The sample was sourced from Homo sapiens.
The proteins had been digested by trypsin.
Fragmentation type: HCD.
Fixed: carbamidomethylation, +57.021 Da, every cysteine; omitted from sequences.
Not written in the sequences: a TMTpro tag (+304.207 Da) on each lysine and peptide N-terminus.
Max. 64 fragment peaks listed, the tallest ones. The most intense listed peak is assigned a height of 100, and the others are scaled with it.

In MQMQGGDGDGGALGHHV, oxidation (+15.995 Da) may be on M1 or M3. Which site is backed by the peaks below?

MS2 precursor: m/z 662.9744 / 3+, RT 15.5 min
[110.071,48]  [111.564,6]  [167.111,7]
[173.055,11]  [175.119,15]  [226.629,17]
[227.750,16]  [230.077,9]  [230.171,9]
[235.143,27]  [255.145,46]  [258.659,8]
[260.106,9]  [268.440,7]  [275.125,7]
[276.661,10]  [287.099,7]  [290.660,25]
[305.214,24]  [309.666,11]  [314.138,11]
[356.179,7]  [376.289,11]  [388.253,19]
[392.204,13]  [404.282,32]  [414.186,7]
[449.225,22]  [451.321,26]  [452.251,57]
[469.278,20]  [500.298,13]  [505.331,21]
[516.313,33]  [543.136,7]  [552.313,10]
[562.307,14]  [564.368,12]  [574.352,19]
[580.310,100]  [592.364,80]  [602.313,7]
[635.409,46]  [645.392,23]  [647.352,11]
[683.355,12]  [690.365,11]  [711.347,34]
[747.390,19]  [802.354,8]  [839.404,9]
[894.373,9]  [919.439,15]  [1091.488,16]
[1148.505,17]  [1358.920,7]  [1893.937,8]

b1 at 452.251 and b2 at 580.310 can be matched with the modification on M1, but not with it on M3. Modification site M1, peptide M[Oxidation]QMQGGDGDGGALGHHV.

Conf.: very high, 99%
Assigned peaks: immonium H (110.07) | internal GGD (230.08) | y2 (255.15) | internal GGDG (287.10) | whole tag (305.21) | y3 (392.20) | y4 (449.23) | b1 (452.25) | b2-CH4SO (516.31) | a2 (552.31) | y5 (562.31) | b2 (580.31) | b3-CH4SO (647.35) | a3 (683.36) | y7 (690.37) | b3 (711.35) | y8 (747.39) | b4 (839.40) | y10 (919.44) | y12 (1091.49) | y13 (1148.51)